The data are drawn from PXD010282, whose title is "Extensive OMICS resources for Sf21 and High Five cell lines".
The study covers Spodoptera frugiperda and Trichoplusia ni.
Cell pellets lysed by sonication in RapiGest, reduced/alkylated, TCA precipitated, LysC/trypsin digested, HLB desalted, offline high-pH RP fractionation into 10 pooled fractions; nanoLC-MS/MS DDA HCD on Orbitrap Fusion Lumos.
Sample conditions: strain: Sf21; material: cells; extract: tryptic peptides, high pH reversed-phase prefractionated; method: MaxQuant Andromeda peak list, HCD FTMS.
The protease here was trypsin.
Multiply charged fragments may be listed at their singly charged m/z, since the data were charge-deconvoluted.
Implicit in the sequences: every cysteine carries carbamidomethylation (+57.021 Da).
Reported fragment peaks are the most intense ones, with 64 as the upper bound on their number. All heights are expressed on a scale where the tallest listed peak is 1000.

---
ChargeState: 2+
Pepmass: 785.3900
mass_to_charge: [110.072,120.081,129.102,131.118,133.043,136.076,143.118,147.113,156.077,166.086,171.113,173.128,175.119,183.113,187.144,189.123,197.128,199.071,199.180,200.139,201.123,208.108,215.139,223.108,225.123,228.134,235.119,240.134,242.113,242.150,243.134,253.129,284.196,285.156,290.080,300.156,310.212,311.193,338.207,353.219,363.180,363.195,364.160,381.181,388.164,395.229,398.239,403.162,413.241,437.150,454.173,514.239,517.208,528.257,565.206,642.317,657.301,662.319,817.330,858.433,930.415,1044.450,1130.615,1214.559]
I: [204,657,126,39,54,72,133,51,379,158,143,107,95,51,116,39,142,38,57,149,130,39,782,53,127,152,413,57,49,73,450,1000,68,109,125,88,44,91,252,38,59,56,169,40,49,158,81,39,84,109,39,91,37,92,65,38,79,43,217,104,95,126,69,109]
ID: ELLGLNLCEFQPH
Match confidence: almost certain
Modified residues: only the fixed ones
Formula: C70H108N18O21S
Theoretical neutral mass: 1568.7657 Da
Intensity explained: 75%
Cleavages seen: 10 of 12
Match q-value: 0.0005
Organism: Spodoptera frugiperda
Neutral mass: 1568.765 Da
Order not shown by the fragments: E1-L2, F10-Q11
Ion assignments: 110.072 is immonium H; 120.081 is immonium F; 133.043 is immonium C(cam); 143.118 is int(LG-CO); 156.077 is y1; 171.113 is int(LG); 200.139 is int(LN-CO); 215.139 is a2; 225.123 is b2-H2O; 228.134 is int(LN); 235.119 is y2-H2O; 243.134 is b2; 253.129 is y2; 284.196 is int(LLG); 285.156 is int(GLN); 290.080 is int(CE); 338.207 is b3-H2O; 363.180 is y3-H2O; 364.160 is y3-NH3; 388.164 is int(NLC); 395.229 is b4-H2O; 398.239 is int(LGLN); 403.162 is int(LCE); 413.241 is b4; 437.150 is int(CEF); 517.208 is int(NLCE); 528.257 is y4; 565.206 is int(CEFQ); 657.301 is y5; 817.330 is y6; 930.415 is y7; 1044.450 is y8; 1214.559 is y10